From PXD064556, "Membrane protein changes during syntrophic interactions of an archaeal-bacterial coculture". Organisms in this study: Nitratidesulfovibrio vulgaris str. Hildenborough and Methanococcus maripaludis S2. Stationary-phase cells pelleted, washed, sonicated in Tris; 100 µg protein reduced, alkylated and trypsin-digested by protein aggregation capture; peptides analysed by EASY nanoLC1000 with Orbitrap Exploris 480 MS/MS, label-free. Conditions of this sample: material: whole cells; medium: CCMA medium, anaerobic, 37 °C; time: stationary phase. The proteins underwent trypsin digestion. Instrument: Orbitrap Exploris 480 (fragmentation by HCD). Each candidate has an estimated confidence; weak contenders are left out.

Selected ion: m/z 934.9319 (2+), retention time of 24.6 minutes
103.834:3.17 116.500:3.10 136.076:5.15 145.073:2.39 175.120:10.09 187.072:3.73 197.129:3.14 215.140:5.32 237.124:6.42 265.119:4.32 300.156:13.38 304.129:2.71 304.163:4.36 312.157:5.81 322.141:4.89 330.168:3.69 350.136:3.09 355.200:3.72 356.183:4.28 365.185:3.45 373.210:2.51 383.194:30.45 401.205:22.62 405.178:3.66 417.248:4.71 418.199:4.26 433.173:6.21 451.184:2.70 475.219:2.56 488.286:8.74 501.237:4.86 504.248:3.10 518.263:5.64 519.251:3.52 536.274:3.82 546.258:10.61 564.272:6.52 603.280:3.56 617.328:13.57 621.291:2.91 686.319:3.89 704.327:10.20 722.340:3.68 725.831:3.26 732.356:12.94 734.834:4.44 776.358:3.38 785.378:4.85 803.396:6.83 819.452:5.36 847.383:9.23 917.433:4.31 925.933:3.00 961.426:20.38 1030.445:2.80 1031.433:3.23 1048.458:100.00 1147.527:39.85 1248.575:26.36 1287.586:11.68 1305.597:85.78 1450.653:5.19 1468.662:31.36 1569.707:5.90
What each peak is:
y1 +R	175.120
y2 +E	304.163
y3 +L	417.248
y4 +A	488.286
y5 +E	617.328
y6 +D	732.356
y7 +D	847.383
y8 +N	961.426
y9 +S	1048.458
y10 +V	1147.527
y11 +T	1248.575
y12 +G	1305.597
y13 +Y	1468.662
y13²⁺	734.834
y14 +T	1569.707
b2 +AD	187.072
b3 +L	300.156
b4 +T	401.205
b5 +Y	564.272
b6 +G	621.291
b7 +T	722.340
y9-H2O	1030.445
y9-NH3	1031.433
y12-H2O	1287.586
y13-H2O	1450.653
y13-H2O²⁺	725.831
y14-H2O²⁺	776.358
b4-H2O	383.194
b5-H2O	546.258
b6-H2O	603.280
b7-H2O	704.327
b8-H2O	803.396
a4	373.210
a5	536.274
p-H2O²⁺	925.933
LT-H2O internal	197.129
LT internal	215.140
TY-CO internal	237.124
TY internal	265.119
TYG-H2O internal	304.129
DLT-H2O internal	312.157
TYG internal	322.141
DLT internal	330.168
immonium Y	136.076
Candidate: ADLTYGTVSNDDEALER, very strong
Bonds covered: 15 of 16 | From protein: Porin (DVU_0273, Q72FE1) | Protein positions: 304-320 | Residues whose order the peaks leave open: A1-D2